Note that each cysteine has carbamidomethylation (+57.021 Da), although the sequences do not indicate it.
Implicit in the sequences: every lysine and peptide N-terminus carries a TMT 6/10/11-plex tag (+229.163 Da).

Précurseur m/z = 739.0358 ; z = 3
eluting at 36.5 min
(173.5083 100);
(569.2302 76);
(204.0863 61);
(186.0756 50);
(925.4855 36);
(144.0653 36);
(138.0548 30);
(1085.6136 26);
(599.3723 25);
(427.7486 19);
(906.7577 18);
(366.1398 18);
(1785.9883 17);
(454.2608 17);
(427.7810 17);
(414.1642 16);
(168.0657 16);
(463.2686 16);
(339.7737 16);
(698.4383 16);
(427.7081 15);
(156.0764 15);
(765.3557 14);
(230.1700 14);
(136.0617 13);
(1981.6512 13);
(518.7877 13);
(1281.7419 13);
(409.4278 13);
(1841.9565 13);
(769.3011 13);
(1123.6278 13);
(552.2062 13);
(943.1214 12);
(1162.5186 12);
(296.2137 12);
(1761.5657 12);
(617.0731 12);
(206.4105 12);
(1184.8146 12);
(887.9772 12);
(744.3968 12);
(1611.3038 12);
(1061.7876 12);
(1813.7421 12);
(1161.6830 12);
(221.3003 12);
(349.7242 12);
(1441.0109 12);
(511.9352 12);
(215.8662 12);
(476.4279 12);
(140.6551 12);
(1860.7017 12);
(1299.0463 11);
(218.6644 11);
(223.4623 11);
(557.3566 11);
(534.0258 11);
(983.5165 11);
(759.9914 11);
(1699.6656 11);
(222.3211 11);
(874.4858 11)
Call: no confident match

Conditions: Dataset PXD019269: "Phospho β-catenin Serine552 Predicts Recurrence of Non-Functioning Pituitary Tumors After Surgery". The sample was sourced from Homo sapiens. The sample: material: pituitary tumour tissue; clinical group: non-functioning pituitary tumour; extract: TiO2 phosphopeptide enrichment; tmt channels: non-invasive/non-recurrent (126), invasive (127, 129), recurrent (130); fraction: bRPLC fraction 9. The peptides result from digestion with trypsin. Setup: LTQ Orbitrap, HCD.